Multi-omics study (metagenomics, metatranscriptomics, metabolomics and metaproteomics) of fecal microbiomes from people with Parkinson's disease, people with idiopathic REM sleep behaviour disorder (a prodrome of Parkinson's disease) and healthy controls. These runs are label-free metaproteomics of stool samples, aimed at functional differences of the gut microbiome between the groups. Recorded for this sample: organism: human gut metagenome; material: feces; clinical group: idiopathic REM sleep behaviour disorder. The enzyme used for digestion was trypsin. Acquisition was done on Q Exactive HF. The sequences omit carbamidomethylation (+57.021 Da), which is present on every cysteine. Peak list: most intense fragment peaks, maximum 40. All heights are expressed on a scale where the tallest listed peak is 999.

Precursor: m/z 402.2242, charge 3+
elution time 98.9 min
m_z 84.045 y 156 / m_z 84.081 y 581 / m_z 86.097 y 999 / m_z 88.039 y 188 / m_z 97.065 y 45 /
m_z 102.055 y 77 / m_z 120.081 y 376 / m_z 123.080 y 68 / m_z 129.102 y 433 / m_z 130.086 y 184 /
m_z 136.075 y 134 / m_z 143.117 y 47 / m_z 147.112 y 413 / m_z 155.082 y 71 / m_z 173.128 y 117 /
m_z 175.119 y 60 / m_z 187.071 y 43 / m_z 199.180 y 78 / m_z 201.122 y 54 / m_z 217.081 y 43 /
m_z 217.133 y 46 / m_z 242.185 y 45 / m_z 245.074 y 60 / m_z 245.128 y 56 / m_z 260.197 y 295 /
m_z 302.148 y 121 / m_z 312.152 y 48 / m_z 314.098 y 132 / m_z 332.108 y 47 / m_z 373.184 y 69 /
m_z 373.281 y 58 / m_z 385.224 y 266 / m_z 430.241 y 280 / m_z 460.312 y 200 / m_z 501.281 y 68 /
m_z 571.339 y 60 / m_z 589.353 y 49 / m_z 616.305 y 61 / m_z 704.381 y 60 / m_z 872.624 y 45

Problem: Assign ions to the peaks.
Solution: 147.112 (y1), 260.197 (y2), 373.281 (y3), 460.312 (y4), 589.353 (y5), 704.381 (y6), 430.241 (b4), 501.281 (b5), 616.305 (b6), 373.184 (b7++), 129.102 (y1-H2O), 130.086 (y1-NH3), 242.185 (y2-H2O), 571.339 (y5-H2O), 155.082 (int(GP)), 173.128 (int(SL-CO)), 187.071 (int(AD)), 201.122 (int(SL)), 217.081 (int(ES)), 217.133 (int(PF-CO)), 245.074 (int(DE)), 245.128 (int(PF)), 302.148 (int(GPF)), 314.098 (int(DES-H2O)), 332.108 (int(DES)), 84.045 (immonium E-H2O), 84.081 (immonium K-NH3), 86.097 (immonium L/I), 88.039 (immonium D), 102.055 (immonium E), 120.081 (immonium F)

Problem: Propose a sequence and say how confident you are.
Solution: KGPFADESLLK
Assignment confidence: firm, 99%